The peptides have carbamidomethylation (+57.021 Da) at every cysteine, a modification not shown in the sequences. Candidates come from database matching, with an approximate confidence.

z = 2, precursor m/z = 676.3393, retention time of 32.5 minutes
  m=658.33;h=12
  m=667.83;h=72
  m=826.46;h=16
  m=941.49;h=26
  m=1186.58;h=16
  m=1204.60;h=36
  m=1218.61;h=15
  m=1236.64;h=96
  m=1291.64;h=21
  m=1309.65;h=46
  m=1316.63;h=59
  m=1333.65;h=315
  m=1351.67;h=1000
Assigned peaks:
y(10)	1236.64
b(6)	826.46
b(7)	941.49
b(10)	1186.58
y(10)-H2O	1218.61
precursor-NH3²⁺	667.83
precursor	1351.67
Proposed sequence: DLRRERDSASF
Probability correct: 90%
Modified residues: none; Chemical formula: C55H90N20O20; Precursor mass error: +0.0 ppm; Matched intensity: 72%; Cleavages seen: 4 of 10; Protein: Peroxisomal acyl-coenzyme A oxidase 1 (ACOX1, Q15067); Measured neutral mass: 1350.664 Da; Residues whose order the peaks leave open: L2-R6, S8-S10

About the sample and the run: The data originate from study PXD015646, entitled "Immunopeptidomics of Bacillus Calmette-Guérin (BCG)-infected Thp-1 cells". PMA-differentiated THP-1 cells infected with BCG-GFP; lysis, immunoprecipitation with W6/32 (HLA class I), acid elution, RP-HPLC cleanup into two pooled fractions (odd/even); nanoLC-MS/MS on Orbitrap Fusion Lumos, HCD, searched with no enzyme specificity. Recorded for this sample: organism: Homo sapiens infected with Mycobacterium bovis BCG; strain: THP-1; material: macrophage-like cells (PMA-differentiated); treatment: infection with BCG-GFP; extract: HLA class I-bound peptides (W6/32 immunoprecipitation); fraction: pooled even HPLC fractions. Protease: none. Data acquired on Orbitrap Fusion Lumos.